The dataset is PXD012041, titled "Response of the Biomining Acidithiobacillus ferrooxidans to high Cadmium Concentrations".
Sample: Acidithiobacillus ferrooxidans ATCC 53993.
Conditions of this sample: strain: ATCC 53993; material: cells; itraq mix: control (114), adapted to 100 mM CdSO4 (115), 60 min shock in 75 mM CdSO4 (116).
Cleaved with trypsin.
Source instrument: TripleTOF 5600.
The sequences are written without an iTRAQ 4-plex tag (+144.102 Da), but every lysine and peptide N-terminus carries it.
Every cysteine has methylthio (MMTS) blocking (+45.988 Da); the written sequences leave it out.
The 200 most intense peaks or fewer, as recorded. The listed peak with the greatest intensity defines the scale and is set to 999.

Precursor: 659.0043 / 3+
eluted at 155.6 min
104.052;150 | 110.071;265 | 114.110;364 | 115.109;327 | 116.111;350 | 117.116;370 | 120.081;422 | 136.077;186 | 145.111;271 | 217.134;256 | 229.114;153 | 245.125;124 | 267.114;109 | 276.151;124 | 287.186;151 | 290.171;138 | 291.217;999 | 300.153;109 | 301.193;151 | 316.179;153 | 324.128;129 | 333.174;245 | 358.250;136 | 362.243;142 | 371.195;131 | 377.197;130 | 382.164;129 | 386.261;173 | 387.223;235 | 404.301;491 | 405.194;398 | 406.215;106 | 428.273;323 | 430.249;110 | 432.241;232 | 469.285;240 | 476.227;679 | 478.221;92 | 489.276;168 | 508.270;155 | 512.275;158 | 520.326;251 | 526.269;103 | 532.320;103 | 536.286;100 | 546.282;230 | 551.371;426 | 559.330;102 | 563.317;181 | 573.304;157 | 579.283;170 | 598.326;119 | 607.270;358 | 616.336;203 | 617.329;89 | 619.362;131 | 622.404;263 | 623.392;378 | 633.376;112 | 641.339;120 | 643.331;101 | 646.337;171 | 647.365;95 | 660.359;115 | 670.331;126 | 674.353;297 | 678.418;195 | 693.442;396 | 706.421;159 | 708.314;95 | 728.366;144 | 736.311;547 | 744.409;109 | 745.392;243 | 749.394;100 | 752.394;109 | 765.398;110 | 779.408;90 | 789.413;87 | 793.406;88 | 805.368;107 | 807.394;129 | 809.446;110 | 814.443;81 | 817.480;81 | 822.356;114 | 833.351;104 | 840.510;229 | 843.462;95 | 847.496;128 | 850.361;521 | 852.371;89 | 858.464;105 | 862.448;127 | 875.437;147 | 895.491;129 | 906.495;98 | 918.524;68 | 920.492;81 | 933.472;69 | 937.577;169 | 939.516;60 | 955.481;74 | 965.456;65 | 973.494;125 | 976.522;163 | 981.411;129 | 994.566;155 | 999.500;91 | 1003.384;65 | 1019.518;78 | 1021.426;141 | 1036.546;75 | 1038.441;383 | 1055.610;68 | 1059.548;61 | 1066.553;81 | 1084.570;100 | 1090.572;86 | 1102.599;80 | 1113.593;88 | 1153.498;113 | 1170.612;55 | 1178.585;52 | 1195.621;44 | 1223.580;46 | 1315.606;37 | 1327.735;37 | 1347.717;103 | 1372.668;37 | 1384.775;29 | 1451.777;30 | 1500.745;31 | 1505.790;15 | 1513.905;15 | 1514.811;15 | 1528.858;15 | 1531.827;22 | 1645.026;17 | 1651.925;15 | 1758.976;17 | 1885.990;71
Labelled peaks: 291.217 is y1; 404.301 is y2; 551.371 is y3; 622.404 is y4; 693.442 is y5; 840.510 is y6; 937.577 is y7; 469.285 is y7^2; 994.566 is y8; 563.317 is y9^2; 276.151 is b1; 405.194 is b2; 476.227 is b3; 607.270 is b4; 736.311 is b5; 850.361 is b6; 981.411 is b7; 489.276 is y8-NH3^2; 377.197 is a2; 708.314 is a5; 822.356 is a6; 104.052 is immonium M; 120.081 is immonium F; 145.111 is cleaved tag; 114.110 is tag reporter; 115.109 is tag reporter; 116.111 is tag reporter; 117.116 is tag reporter
Top hit: MEAMENMGPFAAFLK (confidence 0.99)
Mods: only the fixed ones
Elemental formula: C83[13C]6H139N19[15N]2O23S3
Monoisotopic mass: 1973.9657 Da
Precursor mass error: +12.8 ppm
Share of listed intensity explained: 40%
Precursor neutral mass: 1973.991 Da
Order not fixed by the main ion series: none